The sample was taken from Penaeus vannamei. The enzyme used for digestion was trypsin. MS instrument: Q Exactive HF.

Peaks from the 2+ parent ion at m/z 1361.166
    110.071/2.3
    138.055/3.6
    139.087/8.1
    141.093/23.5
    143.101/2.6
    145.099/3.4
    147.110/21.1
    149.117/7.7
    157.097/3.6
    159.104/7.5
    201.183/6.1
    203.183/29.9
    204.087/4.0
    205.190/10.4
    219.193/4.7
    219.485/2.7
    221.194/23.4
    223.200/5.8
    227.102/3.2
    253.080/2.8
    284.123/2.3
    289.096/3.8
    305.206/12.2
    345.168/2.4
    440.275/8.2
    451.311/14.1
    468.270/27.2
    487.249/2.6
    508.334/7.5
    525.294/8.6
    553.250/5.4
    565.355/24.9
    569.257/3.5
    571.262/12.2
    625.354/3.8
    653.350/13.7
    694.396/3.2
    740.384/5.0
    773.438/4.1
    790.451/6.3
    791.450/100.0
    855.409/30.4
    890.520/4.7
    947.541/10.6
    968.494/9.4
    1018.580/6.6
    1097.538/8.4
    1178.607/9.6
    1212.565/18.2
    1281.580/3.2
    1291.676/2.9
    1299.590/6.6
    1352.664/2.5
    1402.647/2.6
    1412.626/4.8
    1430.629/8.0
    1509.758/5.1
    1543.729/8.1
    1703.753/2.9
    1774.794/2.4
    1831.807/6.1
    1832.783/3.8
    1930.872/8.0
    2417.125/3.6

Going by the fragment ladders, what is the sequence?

With m/z 1361.166 and charge 2+, the precursor has a neutral mass of 2720.317 Da.

Series: y; read from: C-terminus; start: water plus a proton (19.018):
y1 451.311: +432.293 = K(+304.21)
y2 508.334: +57.023 = G
y3 565.355: +57.021 = G
y4 694.396: +129.041 = E
y5 791.450: +97.054 = P
y6 890.520: +99.070 = V
y7 947.541: +57.021 = G
y8 1018.580: +71.039 = A
y9 1178.607: +160.027 = C(+57.02)
y10 1291.676: +113.069 = L/I
y12 1509.758: +218.082 = a gap that could be A + M(+15.99), or M + S
Beyond the last y ion, up to the whole peptide (MH+): 1211.57 = a gap, not read here

b-ion ladder, read starting at the N-terminus, from a single proton (1.007):
b1 468.270: +467.263 = Y with the terminal +304.21
b2 525.294: +57.024 = G
b3 653.350: +128.056 = Q
b4 740.384: +87.034 = S
b5 855.409: +115.025 = D
b6 968.494: +113.085 = L/I
b7 1097.538: +129.044 = E
b8 1212.565: +115.027 = D
b9 1299.590: +87.025 = S
b10 1430.629: +131.039 = M
b11 1543.729: +113.100 = L/I
b12 1703.753: +160.024 = C(+57.02)
b13 1774.794: +71.041 = A
b14 1831.807: +57.013 = G
b15 1930.872: +99.065 = V

The assignment is [+304.2054]-YGQSDIEDSMIC[+57.0215]AGVPEGGK[+304.2054], and calculation gives its mass as 2720.325 Da. The mass differences alone cannot distinguish L from I.

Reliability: very strong, 99%
Peak labels: 157.097 int(GV); 227.102 int(PE); 284.123 int(PEG); 289.096 int(C[+57.0215]AG); 440.275 a1; 451.311 y1; 468.270 b1; 508.334 y2; 525.294 b2; 565.355 y3; 625.354 a3; 653.350 b3; 694.396 y4; 740.384 b4; 773.438 y5-H2O; 791.450 y5; 855.409 b5; 890.520 y6; 947.541 y7; 968.494 b6; 1018.580 y8; 1097.538 b7; 1178.607 y9; 1212.565 b8; 1281.580 b9-H2O; 1291.676 y10; 1299.590 b9; 1352.664 p-NH3(2+); 1412.626 b10-H2O; 1430.629 b10; 1509.758 y12; 1543.729 b11; 1703.753 b12; 1774.794 b13; 1831.807 b14; 1930.872 b15